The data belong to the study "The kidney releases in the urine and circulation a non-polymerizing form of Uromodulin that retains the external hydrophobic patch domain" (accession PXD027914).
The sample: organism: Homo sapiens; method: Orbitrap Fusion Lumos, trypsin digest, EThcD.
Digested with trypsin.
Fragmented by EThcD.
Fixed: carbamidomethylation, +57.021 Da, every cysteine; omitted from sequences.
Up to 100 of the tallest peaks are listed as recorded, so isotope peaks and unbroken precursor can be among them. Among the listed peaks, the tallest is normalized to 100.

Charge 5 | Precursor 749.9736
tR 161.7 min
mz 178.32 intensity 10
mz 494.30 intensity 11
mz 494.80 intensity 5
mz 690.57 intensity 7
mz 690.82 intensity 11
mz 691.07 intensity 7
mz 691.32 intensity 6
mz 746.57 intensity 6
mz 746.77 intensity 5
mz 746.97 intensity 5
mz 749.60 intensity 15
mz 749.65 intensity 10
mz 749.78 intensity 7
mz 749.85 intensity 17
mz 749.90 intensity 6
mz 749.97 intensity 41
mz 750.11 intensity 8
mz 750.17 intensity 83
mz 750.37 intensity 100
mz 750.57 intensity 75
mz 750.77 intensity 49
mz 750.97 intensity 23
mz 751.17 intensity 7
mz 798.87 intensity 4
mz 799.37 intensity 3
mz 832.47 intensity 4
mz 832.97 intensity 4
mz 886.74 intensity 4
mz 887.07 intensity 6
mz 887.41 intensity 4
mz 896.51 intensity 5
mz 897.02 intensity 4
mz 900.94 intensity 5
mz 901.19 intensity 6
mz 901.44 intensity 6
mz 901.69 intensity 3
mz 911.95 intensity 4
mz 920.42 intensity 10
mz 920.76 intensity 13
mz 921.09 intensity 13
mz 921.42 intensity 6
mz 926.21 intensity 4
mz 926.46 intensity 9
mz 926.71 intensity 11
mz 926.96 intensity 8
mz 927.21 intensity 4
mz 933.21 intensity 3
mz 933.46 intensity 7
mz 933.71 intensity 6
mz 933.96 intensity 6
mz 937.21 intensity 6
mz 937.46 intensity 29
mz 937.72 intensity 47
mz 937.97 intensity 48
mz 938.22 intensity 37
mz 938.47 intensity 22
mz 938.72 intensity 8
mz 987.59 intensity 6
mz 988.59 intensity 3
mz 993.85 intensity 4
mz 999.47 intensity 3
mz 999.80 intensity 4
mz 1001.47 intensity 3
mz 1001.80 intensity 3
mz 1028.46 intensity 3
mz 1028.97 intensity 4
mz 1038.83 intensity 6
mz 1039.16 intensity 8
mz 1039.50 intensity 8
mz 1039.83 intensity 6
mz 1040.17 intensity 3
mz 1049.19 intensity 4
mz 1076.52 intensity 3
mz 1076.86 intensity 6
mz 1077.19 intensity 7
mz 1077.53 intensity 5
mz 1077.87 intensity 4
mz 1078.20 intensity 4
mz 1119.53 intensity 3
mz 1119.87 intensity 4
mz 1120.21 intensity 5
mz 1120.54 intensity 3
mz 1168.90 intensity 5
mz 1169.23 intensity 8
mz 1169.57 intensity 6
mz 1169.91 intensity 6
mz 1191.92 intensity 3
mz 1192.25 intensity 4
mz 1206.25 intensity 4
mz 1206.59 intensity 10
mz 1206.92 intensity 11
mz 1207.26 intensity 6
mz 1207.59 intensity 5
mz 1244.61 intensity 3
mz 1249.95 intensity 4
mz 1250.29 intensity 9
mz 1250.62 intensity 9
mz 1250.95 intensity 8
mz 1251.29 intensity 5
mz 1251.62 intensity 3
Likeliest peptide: SHFQSLQQHWDANEMDKISEFVTPQLLEFLK
Certainty: 0.99
Modified residues: none | Calculated monoisotopic mass: 3744.8246 Da | Mass error: +1.9 ppm | Explained intensity: 48% | Bonds covered: 9 of 30 | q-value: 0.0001 | Order not shown by the fragments: S1-N13, E14-D16, I18-V22, P24-L26, F29-L30
Matched peaks: parent⁵⁺ 2nd isotope 750.37 | parent⁵⁺ isotope 750.17 | parent⁵⁺ 3rd isotope 750.57 | parent⁵⁺ 749.97 | b23³⁺ isotope 920.76 | b23³⁺ 2nd isotope 921.09 | c30³⁺ 2nd isotope 1206.92 | y8²⁺ 494.30 | b23³⁺ 920.42 | c30³⁺ isotope 1206.59 | c26³⁺ 2nd isotope 1039.50 | c26³⁺ isotope 1039.16 | c27³⁺ 2nd isotope 1077.19 | parent⁴⁺ 937.21 | y8 987.59 | c30³⁺ 3rd isotope 1207.26 | c26³⁺ 3rd isotope 1039.83 | b22³⁺ isotope 887.07 | b23³⁺ 3rd isotope 921.42 | c27³⁺ isotope 1076.86 | parent-NH3⁵⁺ 746.57 | c26³⁺ 1038.83 | parent-NH3⁵⁺ isotope 746.77 | c27³⁺ 3rd isotope 1077.53 | parent-NH3⁵⁺ 2nd isotope 746.97 | c28³⁺ 2nd isotope 1120.21 | y8²⁺ isotope 494.80 | y15²⁺ 896.51 | y14²⁺ 832.47 | c13²⁺ 798.87 | y15²⁺ isotope 897.02 | b22³⁺ 2nd isotope 887.41 | y14²⁺ isotope 832.97 | b22³⁺ 886.74 | c30³⁺ 1206.25 | c28³⁺ isotope 1119.87 | y8 isotope 988.59 | c27³⁺ 1076.52 | c28³⁺ 1119.53 | c13²⁺ isotope 799.37 | c28³⁺ 3rd isotope 1120.54